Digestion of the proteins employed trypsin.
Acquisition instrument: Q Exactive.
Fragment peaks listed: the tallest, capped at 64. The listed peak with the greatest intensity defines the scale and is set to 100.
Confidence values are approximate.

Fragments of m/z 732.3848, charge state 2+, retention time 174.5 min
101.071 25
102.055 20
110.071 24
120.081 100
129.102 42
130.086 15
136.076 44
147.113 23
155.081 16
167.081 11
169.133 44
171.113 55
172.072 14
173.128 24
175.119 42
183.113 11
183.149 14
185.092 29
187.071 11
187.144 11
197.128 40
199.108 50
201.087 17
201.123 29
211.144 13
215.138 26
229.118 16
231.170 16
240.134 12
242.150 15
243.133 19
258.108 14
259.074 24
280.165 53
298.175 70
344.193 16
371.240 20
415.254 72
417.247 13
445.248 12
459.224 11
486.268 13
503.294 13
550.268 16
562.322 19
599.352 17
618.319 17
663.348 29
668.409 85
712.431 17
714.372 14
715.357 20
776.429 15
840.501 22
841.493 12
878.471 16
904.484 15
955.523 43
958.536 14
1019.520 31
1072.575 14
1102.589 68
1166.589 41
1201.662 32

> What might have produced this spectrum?
  TPVFDQIIDM(+15.99)LR [0.99]

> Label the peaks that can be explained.
- 101.071: immonium Q
- 120.081: immonium F
- 171.113: a2
- 175.119: y1
- 199.108: b2
- 280.165: b3-H2O
- 298.175: b3
- 371.240: y3-CH4SO
- 417.247: a4
- 445.248: b4
- 459.224: int(PVFD)
- 486.268: y4-CH4SO
- 550.268: y4
- 599.352: y5-CH4SO
- 663.348: y5
- 712.431: y6-CH4SO
- 776.429: y6
- 904.484: y7
- 955.523: y8-CH4SO
- 1019.520: y8
- 1102.589: y9-CH4SO
- 1166.589: y9
- 1201.662: y10-CH4SO

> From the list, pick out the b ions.
b2, b3 and b4.